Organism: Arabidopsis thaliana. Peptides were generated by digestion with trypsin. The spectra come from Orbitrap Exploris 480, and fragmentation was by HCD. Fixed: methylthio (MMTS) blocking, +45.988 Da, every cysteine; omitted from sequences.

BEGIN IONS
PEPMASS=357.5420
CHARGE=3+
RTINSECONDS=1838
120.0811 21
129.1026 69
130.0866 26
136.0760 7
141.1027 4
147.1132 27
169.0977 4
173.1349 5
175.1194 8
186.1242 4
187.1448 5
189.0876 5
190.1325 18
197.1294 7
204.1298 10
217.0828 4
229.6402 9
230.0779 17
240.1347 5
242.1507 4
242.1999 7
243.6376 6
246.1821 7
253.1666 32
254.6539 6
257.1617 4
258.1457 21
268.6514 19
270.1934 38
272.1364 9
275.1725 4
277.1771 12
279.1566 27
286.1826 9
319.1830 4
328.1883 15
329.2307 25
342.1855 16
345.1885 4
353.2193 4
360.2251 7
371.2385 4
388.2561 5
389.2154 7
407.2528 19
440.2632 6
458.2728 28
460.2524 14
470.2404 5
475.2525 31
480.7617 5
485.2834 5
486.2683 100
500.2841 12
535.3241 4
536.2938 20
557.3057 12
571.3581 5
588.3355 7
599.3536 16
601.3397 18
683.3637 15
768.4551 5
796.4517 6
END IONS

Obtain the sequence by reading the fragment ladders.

The uncharged mass of the precursor at m/z 357.5420 (3+) is 1069.604 Da.

Reading the y ions from the C-terminus, with water plus a proton (19.018) as the start:
y1 147.1132: +128.0954 = K
y2 275.1725: +128.0593 = Q
y3 388.2561: +113.0836 = L/I
y4 535.3241: +147.0680 = F
From the last y ion to the intact peptide (MH+): 535.29 = a gap, left open

b series, read from the N-terminus, starting from a proton (1.007):
b2 270.1934: +269.1861 = a mass that would fit L/I + R
b3 407.2528: +137.0594 = H
b4 536.2938: +129.0410 = E
b5 683.3637: +147.0699 = F
b6 796.4517: +113.0880 = L/I
The last b ion falls 256.15 short of MH+ minus water, which corresponds to a mass that would fit K + Q

These singly charged ions give only part of the sequence: [269.1861 Da]HEFLQK. L = Leu or Ile.

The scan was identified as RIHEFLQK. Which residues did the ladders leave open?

RI accounts for the 269.1861 gap (calc. 269.185).
The peptide's calculated mass is 1069.603 Da.

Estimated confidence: 99%
Peak identities: 120.08 (immonium F), 129.10 (y1-H2O), 130.09 (y1-NH3), 147.11 (y1), 204.13 (b3++), 242.20 (a2), 253.17 (b2-NH3), 257.16 (y2-H2O), 258.15 (y2-NH3), 268.65 (b4++), 270.19 (b2), 275.17 (y2), 342.19 (b5++), 388.26 (y3), 407.25 (b3), 535.32 (y4), 536.29 (b4), 683.36 (b5), 768.46 (a6), 796.45 (b6)